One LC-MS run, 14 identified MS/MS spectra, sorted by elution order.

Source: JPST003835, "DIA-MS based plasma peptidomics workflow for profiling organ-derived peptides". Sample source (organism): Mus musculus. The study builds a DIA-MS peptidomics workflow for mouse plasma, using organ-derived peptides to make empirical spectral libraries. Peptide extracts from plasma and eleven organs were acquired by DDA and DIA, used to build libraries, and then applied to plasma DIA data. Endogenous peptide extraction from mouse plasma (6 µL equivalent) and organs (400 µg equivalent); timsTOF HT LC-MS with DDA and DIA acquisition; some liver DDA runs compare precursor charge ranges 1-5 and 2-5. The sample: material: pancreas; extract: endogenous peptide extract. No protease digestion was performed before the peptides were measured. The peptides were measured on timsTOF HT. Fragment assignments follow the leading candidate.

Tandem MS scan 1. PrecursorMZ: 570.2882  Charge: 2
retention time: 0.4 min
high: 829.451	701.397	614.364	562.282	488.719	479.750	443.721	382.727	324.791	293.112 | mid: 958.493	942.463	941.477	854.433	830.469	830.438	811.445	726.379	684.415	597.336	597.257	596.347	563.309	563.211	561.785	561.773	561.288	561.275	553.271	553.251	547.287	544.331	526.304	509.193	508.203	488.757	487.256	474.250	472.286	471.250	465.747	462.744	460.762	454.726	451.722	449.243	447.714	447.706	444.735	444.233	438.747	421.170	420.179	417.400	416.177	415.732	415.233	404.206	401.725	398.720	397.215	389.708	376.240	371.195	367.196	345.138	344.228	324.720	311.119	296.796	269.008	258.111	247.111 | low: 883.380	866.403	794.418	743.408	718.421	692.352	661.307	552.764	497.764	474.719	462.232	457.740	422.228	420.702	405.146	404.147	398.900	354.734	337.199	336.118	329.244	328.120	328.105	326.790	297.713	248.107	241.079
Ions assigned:
mz,ion
311.119,y2
597.257,y5
883.380,y8
614.364,b6
701.397,b7
829.451,b8
415.233,b8^2+
958.493,b9
479.750,b9^2+
293.112,y2-H2O
421.170,y3-H2O
508.203,y4-H2O
509.193,y4-NH3
526.304,b5-NH3
596.347,b6-H2O
597.336,b6-NH3
811.445,b8-H2O
941.477,b9-NH3
561.288,p-H2O^2+
561.773,p-NH3^2+
345.138,internal SQE
416.177,internal ASQE
Proposed peptide: KKASQASQEY [0.99]
Protein's organism: Mus musculus

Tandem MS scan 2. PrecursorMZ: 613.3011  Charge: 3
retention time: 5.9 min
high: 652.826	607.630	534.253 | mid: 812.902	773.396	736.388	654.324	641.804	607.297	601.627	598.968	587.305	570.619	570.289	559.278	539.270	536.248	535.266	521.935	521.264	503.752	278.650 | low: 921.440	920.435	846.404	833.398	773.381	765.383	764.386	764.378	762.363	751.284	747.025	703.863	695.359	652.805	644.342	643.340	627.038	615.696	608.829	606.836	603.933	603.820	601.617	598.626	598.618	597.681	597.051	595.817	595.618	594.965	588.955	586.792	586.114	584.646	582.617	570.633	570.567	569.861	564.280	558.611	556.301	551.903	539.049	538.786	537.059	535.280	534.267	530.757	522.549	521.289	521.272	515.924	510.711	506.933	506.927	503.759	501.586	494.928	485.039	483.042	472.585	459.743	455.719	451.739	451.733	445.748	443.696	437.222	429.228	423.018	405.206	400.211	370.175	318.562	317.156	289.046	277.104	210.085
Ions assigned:
mz,ion
277.104,y2
534.253,y4
762.363,y6
833.398,y7
920.435,y8
641.804,y12^2+
812.902,y15^2+
556.301,b5
278.650,b5^2+
459.743,b9^2+
652.826,b13^2+
539.270,b5-NH3
764.378,b8-NH3
586.792,b12-NH3^2+
607.297,p-H2O^3+
607.630,p-NH3^3+
Proposed peptide: GRGREPGAHSALDTREE [0.90]
Protein's organism: Mus musculus

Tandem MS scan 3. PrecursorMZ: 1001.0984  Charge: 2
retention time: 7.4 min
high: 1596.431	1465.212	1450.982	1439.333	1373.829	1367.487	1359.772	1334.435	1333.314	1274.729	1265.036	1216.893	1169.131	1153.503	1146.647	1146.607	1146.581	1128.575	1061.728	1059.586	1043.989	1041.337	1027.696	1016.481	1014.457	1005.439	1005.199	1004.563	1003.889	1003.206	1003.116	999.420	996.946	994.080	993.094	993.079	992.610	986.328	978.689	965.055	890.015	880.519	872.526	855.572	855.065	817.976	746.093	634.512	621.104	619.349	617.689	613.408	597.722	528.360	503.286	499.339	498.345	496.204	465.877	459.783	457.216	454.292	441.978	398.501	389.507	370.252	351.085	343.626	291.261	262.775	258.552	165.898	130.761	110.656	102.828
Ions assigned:
mz,ion
503.286,y4
1059.586,y9
1146.607,y10
1274.729,y11
880.519,y15^2+
370.252,b4
498.345,b5
855.572,b8
528.360,b10^2+
Proposed peptide: VAAKKTKKSLESINSRLQ [0.90]
Protein's organism: Mus musculus

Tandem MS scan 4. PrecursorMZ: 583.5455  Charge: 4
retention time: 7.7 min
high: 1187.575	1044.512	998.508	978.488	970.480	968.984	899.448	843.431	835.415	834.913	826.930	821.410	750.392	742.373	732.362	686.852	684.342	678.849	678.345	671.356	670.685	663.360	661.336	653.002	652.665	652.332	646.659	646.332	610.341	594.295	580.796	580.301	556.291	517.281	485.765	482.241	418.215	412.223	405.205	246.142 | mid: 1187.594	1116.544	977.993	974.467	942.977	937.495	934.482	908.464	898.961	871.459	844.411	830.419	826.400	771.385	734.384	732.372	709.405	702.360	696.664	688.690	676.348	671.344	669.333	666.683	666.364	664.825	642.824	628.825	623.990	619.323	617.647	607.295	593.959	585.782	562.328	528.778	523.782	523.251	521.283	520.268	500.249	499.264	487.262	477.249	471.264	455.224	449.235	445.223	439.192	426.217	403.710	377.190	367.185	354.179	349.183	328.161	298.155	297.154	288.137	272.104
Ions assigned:
mz,ion
246.142,y2
377.190,y3
663.360,y6
328.161,b4
1116.544,b11
1187.575,b12
594.295,b12^2+
642.824,b13^2+
678.345,b14^2+
742.373,b15^2+
834.913,b17^2+
898.961,b18^2+
934.482,b19^2+
977.993,b20^2+
652.332,b20^3+
646.332,y6-NH3
830.419,y8-H2O
664.825,y13-H2O^2+
439.192,b5-NH3
585.782,b12-NH3^2+
669.333,b14-H2O^2+
826.400,b17-NH3^2+
968.984,b20-H2O^2+
297.154,internal PAQ
354.179,internal PAQG
418.215,internal KASM
652.665,b20^3+ 13C
653.002,b20^3+ 13C2
678.849,b14^2+ 13C
835.415,b17^2+ 13C
Proposed peptide: AAANQGKKSEMAPAQGQKASMVQ [0.99]
Protein's organism: Mus musculus

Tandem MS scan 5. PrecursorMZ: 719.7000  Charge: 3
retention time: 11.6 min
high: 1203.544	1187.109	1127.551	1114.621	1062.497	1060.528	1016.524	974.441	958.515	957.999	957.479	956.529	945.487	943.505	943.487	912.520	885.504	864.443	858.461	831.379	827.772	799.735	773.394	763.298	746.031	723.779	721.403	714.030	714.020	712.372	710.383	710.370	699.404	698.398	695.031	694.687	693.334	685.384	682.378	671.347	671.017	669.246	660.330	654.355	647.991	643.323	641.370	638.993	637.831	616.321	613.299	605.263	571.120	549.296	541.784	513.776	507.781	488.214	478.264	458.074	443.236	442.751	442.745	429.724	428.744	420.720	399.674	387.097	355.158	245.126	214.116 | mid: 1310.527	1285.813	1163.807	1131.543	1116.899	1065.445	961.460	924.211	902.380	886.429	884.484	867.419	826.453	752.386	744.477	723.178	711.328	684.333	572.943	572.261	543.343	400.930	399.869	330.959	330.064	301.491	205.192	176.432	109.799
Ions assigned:
mz,ion
429.724,y9^2+
1131.543,y12
641.370,b7
698.398,b8
884.484,b9
442.745,b9^2+
478.264,b10^2+
513.776,b11^2+
549.296,b12^2+
864.443,b18^2+
957.479,b20^2+
355.158,y4-H2O
420.720,y9-H2O^2+
714.020,p-NH3^3+
Proposed peptide: AVVRASGGWAAASDSRKGGEPAG [0.90]
Protein's organism: Mus musculus

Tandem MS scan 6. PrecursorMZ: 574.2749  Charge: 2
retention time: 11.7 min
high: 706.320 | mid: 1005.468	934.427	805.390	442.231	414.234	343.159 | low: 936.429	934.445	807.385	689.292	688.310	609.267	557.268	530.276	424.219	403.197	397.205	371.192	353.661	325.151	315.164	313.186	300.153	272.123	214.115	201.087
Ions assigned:
mz,ion
609.267,y5
706.320,y6
353.661,y6^2+
805.390,y7
403.197,y7^2+
934.427,y8
1005.468,y9
214.115,b3
343.159,b4
442.231,b5
688.310,y6-H2O
689.292,y6-NH3
325.151,b4-H2O
424.219,b5-H2O
315.164,a4
414.234,a5
201.087,internal AE
272.123,internal AAE
300.153,internal AEV
371.192,internal AAEV
557.268,internal PSRDT
Proposed peptide: AAAEVPSRDTM [0.99]
Protein's organism: Mus musculus

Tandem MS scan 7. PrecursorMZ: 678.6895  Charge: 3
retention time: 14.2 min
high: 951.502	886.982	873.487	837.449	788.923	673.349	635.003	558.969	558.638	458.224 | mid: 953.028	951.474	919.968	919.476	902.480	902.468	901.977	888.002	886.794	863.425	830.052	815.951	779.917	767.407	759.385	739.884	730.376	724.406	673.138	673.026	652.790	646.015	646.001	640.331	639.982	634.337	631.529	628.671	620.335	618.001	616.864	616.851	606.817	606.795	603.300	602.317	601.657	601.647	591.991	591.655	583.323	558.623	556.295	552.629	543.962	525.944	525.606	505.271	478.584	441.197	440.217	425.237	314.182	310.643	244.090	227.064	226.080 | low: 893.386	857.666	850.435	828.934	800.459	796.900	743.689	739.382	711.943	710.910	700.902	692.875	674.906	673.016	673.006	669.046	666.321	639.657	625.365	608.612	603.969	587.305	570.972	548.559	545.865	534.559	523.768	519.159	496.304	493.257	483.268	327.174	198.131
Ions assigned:
mz,ion
458.224,y4
919.476,y16^2+
425.237,b4
616.851,b11^2+
724.406,b13^2+
788.923,b14^2+
837.449,b15^2+
886.982,b16^2+
951.502,b17^2+
244.090,y2-H2O
440.217,y4-H2O
441.197,y4-NH3
796.900,y14-NH3^2+
779.917,b14-H2O^2+
828.934,b15-NH3^2+
673.016,p-NH3^3+
Proposed peptide: VPIDVDKTKVHNTEPVEN [0.90]
Protein's organism: Mus musculus

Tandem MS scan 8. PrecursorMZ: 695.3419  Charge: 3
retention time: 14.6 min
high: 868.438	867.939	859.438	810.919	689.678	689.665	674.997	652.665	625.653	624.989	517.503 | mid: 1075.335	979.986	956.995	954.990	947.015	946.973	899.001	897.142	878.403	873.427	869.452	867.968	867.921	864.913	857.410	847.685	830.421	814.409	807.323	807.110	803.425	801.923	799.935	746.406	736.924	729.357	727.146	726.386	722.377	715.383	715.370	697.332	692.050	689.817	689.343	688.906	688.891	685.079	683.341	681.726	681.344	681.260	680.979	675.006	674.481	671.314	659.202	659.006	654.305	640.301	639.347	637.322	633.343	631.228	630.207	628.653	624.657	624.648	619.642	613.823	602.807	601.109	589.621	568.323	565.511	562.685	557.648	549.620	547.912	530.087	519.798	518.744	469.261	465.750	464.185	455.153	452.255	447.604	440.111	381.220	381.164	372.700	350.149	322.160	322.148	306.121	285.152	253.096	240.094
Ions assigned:
mz,ion
639.347,y10^2+
688.891,y11^2+
746.406,y12^2+
810.919,y13^2+
867.939,y14^2+
624.648,y15^3+
350.149,b3
464.185,b4
807.323,b7
801.923,y13-H2O^2+
859.438,y14-NH3^2+
322.148,a3
689.343,p-H2O^3+
689.665,p-NH3^3+
689.678,p-H2O^3+ 13C
868.438,y14^2+ 13C
Proposed peptide: [Gln->pyro-Glu]-QTHNEDVLEYKRRNGLE [0.90]
Protein's organism: Mus musculus

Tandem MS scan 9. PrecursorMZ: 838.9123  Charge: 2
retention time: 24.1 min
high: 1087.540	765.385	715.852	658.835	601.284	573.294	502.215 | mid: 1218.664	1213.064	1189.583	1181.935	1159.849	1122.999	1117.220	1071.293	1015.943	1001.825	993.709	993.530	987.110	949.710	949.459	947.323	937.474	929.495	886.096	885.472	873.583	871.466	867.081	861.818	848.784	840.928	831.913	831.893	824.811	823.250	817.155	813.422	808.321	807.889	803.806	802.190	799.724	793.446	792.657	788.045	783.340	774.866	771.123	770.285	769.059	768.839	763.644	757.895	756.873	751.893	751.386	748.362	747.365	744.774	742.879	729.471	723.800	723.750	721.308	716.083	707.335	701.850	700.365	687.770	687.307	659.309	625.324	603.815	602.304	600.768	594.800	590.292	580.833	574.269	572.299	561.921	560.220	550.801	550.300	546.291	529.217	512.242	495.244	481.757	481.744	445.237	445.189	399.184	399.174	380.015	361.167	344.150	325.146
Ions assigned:
mz,ion
361.167,y3
721.308,y6
445.189,b4
502.215,b5
601.284,b6
1087.540,b10
594.800,b11^2+
658.835,b12^2+
715.852,b13^2+
765.385,b14^2+
344.150,y3-NH3
707.335,b13-NH3^2+
756.873,b14-NH3^2+
Proposed peptide: SEVEGVKNIMTQNVE [0.99]
Protein's organism: Mus musculus

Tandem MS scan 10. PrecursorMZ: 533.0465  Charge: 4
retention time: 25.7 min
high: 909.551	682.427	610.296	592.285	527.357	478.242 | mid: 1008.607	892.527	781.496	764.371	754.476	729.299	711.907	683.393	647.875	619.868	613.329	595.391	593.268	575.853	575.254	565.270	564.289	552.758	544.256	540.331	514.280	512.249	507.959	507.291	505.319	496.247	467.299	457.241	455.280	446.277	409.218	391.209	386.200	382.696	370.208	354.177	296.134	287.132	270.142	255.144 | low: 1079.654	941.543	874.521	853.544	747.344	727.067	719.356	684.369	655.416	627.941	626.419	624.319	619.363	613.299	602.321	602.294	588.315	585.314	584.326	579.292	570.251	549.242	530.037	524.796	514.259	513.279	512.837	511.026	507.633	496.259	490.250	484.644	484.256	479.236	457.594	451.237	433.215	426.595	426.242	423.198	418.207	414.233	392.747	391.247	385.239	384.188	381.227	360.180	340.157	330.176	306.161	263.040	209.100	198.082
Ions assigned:
mz,ion
255.144,y2
467.299,y4
595.391,y5
682.427,y6
781.496,y7
391.247,y7^2+
909.551,y8
455.280,y8^2+
1008.607,y9
1079.654,y10
540.331,y10^2+
575.853,y11^2+
619.363,y12^2+
647.875,y13^2+
683.393,y14^2+
711.907,y15^2+
507.291,y16^3+
209.100,b2
296.134,b3
409.218,b4
496.247,b5
610.296,b6
354.177,b7^2+
764.371,b8
418.207,b9^2+
892.527,y8-NH3
446.277,y8-H2O^2+
391.209,b4-H2O
478.242,b5-H2O
592.285,b6-H2O
593.268,b6-NH3
747.344,b8-NH3
552.758,b13-NH3^2+
602.294,b14-NH3^2+
287.132,internal AGSA
370.208,internal AAVQ
414.233,internal VQVS
Proposed peptide: AHSLSNPGAGSAAVQVSKLVVH [0.99]
Protein's organism: Mus musculus

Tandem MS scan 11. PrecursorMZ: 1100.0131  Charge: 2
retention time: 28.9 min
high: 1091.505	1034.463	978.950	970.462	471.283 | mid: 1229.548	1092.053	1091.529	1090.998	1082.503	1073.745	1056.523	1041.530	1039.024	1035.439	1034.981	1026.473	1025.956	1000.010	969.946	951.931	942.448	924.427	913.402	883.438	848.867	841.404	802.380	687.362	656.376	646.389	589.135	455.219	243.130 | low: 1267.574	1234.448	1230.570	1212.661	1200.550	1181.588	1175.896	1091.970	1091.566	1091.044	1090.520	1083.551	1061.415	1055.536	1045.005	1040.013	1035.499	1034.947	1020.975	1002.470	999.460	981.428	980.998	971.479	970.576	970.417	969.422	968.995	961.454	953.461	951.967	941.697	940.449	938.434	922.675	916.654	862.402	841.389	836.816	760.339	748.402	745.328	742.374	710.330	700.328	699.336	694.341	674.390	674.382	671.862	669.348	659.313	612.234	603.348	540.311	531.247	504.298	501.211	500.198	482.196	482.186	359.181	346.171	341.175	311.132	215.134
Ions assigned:
mz,ion
471.283,y4
687.362,y6
802.380,y7
970.462,y9
1200.550,y11
978.950,y18^2+
243.130,b2
455.219,b4
841.389,b7
942.448,b8
999.460,b9
1229.548,b11
699.336,b13^2+
913.402,b17^2+
969.946,b18^2+
1034.463,b19^2+
669.348,y6-H2O
1034.947,y19-NH3^2+
694.341,b6-H2O
924.427,b8-H2O
1082.503,b10-H2O
1025.956,b19-NH3^2+
1090.998,p-H2O^2+
1091.505,p-NH3^2+
500.198,internal PADSE
Proposed peptide: LEPDKEETGTEPADSEPLEL [0.99]
Protein's organism: Mus musculus

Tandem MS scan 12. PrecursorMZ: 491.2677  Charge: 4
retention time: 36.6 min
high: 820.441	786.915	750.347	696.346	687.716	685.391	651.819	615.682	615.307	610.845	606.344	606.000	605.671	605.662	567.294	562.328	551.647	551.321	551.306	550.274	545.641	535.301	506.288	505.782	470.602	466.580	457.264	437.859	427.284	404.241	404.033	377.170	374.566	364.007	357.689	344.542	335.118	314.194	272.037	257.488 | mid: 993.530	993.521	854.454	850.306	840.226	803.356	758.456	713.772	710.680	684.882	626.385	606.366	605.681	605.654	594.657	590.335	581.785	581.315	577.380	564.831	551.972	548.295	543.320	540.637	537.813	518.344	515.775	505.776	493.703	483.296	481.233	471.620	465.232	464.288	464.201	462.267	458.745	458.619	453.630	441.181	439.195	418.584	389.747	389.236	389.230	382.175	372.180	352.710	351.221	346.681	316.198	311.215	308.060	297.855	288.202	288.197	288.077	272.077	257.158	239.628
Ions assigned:
mz,ion
288.202,y2
462.267,y7^2+
505.782,y8^2+
562.328,y9^2+
610.845,y10^2+
551.306,y13^3+
605.662,y14^3+
439.195,b3
993.530,y8-NH3
606.000,y14^3+ 13C
Proposed peptide: FYQRFPLSFGFQRLR [0.90]
Protein's organism: Mus musculus

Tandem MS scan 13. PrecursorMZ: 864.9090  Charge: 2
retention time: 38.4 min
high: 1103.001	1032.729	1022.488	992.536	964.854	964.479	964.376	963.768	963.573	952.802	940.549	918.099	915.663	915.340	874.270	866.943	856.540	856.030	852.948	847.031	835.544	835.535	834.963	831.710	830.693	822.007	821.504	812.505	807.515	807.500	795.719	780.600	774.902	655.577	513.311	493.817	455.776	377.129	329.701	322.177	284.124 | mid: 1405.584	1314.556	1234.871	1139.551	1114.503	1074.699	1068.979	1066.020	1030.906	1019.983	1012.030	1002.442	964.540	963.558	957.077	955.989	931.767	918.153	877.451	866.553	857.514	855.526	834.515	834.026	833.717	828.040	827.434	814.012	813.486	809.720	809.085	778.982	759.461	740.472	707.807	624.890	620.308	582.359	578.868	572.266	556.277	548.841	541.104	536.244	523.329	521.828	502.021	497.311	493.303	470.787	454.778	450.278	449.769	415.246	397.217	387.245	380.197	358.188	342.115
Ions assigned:
mz,ion
377.129,y4
1022.488,y9
284.124,b3
964.479,b8
620.308,b10^2+
Proposed peptide: DPAIYFKEQFLDGDA [0.90]
Protein's organism: Mus musculus

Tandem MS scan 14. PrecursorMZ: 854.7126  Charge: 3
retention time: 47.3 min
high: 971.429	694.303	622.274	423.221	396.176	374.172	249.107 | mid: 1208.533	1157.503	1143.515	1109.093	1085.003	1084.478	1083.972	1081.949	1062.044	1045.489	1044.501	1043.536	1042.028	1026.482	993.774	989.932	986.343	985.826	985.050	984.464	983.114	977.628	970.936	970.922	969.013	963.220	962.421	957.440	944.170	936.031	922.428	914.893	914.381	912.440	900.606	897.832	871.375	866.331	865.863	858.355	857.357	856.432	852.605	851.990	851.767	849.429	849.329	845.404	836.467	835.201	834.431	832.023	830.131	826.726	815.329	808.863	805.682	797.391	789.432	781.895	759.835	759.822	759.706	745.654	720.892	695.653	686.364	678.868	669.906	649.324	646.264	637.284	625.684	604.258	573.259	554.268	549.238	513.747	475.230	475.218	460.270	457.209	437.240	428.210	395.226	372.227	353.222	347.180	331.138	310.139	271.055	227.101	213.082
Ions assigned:
mz,ion
249.107,y2
396.176,y3
622.274,y5
1044.501,y9
428.210,b5
637.284,b12^2+
694.303,b13^2+
759.822,b14^2+
865.863,b16^2+
914.381,b17^2+
970.936,b18^2+
1083.972,b20^2+
1157.503,b21^2+
604.258,y5-H2O
1026.482,y9-H2O
857.357,b16-NH3^2+
962.421,b18-NH3^2+
310.139,internal PDP
374.172,internal PEF
423.221,internal PDPL
437.240,internal PLPE
475.218,internal PEFT
649.324,internal PDPLPE
Proposed peptide: AALGDIMGHYDENMPDPLPEFTE [0.90]
Protein's organism: Mus musculus